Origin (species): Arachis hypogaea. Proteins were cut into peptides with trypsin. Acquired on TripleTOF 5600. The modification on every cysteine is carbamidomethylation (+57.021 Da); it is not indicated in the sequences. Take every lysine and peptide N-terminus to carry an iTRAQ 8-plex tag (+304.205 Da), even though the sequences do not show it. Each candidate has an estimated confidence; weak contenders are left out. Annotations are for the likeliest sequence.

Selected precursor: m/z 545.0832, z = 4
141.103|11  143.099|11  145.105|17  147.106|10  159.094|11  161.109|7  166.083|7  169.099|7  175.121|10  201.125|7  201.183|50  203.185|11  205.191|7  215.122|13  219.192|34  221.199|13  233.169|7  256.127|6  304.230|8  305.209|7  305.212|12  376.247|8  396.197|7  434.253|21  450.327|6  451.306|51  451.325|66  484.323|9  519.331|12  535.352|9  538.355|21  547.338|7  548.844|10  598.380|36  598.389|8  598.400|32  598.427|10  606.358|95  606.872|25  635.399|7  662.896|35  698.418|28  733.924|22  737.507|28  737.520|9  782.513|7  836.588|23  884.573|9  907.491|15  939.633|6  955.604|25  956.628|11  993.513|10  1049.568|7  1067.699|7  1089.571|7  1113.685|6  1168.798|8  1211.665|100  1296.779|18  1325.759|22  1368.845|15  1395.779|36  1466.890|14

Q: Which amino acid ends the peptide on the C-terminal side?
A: Lysine, K.

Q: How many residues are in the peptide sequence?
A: The peptide has 11 residues.

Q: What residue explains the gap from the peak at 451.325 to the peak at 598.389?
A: A gap of 147.064 fits phenylalanine (F), residue mass 147.068.

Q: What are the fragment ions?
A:
| m/z | ion |
|---|---|
| 451.325 | y1 |
| 598.389 | y2 |
| 782.513 | y4 |
| 737.507 | b1 |
| 836.588 | b2 |
| 484.323 | b3(2+) |
| 548.844 | b4(2+) |
| 606.358 | b5(2+) |
| 662.896 | b6(2+) |
| 698.418 | b7(2+) |
| 1466.890 | b8 |
| 733.924 | b8(2+) |
| 939.633 | a3 |

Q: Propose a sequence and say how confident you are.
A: KVMEDIAAIFK [firm, 99%]

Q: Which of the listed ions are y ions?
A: y1, y2 and y4.